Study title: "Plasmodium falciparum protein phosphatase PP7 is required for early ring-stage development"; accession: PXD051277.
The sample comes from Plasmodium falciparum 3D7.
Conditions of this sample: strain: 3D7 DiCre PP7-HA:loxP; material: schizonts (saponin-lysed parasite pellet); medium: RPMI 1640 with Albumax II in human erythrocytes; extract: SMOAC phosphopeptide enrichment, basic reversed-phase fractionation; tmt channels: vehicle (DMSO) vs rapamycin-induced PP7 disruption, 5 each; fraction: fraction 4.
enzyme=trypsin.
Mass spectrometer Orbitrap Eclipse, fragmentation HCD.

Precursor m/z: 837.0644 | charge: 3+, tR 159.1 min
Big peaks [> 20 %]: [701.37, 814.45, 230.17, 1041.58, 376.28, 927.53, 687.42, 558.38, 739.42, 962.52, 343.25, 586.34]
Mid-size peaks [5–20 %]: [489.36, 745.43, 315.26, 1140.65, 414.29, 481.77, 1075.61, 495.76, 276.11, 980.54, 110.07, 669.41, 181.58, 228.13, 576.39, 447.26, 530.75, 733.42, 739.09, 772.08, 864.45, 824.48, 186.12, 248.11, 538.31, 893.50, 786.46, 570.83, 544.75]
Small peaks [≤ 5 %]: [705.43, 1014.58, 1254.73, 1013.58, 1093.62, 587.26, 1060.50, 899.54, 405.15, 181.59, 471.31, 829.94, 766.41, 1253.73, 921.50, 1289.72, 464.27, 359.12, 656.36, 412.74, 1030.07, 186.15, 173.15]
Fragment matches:
- H immonium, 110.07
- int LN, 228.13
- intact tag, 230.17
- a1, 315.26
- b1, 343.25
- int AGDD, 359.12
- y1, 376.28
- y5-H3PO4²⁺, 412.74
- b2, 414.29
- b3, 471.31
- y2, 489.36
- y3-H3PO4, 558.38
- b4, 586.34
- y3, 656.36
- y4-H3PO4, 687.42
- b5, 701.37
- a6, 786.46
- b6, 814.45
- y5-H3PO4, 824.48
- a7, 899.54
- b7, 927.53
- a8, 1013.58
- a8 iso1, 1014.58
- b8, 1041.58
- b9, 1140.65
- b10, 1253.73
- b10 iso1, 1254.73
Likeliest peptide: [TMT6plex]-IAGDDLLNVLS[Phospho]S[Phospho]HES[Phospho]LK[TMT6plex]
Conf.: 99%
Modified residues: a TMT 6/10/11-plex tag on the N-terminus, phosphorylation on S11, phosphorylation on S12, phosphorylation on S15 and a TMT 6/10/11-plex tag on K17
Elemental formula: C94[13C]8H174N23[15N]2O41P3
Calculated monoisotopic mass: 2508.1721 Da
Source protein: BSD domain-containing protein (PF3D7_0323600, O97305)
Protein positions: 176-192
Organism: Plasmodium falciparum
Neutral mass: 2508.171 Da
Stretches of unproven order: S11-E14